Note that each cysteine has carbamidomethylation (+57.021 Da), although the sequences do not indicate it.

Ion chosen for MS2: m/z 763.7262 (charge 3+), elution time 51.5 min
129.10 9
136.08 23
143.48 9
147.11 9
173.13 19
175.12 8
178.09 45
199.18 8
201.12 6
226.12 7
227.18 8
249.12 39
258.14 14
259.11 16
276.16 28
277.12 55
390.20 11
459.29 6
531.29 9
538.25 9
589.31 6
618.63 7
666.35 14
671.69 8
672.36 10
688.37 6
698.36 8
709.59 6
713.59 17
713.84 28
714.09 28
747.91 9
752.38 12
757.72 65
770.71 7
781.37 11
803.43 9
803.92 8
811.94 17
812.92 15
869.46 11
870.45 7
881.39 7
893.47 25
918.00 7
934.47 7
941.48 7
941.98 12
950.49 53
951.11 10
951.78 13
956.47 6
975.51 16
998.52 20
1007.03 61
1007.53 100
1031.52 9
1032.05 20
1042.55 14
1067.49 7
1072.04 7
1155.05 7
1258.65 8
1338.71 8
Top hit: [+42.0106]-YALNYQRPPLHIDKFDEK (leaning)
Neutral mass: 2288.157 Da
Ion assignments: y16(2+) M+1 = 1007.53, precursor-H2O(3+) = 757.72, y16(2+) = 1007.03, b2 = 277.12, y15(2+) = 950.49, a1 = 178.09, a2 = 249.12, y2 = 276.16, y14(2+) = 893.47, Y immonium = 136.08, y13(2+) = 811.94, b2-H2O = 259.11, y17(2+) = 1042.55, y2-H2O = 258.14, y5 = 666.35, y15-NH3(2+) = 941.98, y6 = 781.37, b3 = 390.20, y12(2+) = 747.91, y8 = 1031.52, y1-H2O = 129.10, y4 = 538.25, y1 = 147.11, y11 = 1338.71, b11(2+) = 698.36, y16(3+) = 671.69, b10 = 1258.65, b17(2+) = 1072.04, b15-NH3(2+) = 941.48

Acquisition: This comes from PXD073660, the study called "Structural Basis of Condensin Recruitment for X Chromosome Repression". The sample material stems from Caenorhabditis elegans. Conditions of this sample: treatment: BS3 cross-linking; dose: 0.5 mM BS3; extract: in-gel trypsin digest of cross-linked bands. Proteins were digested with trypsin. Instrument for these spectra: Orbitrap Ascend.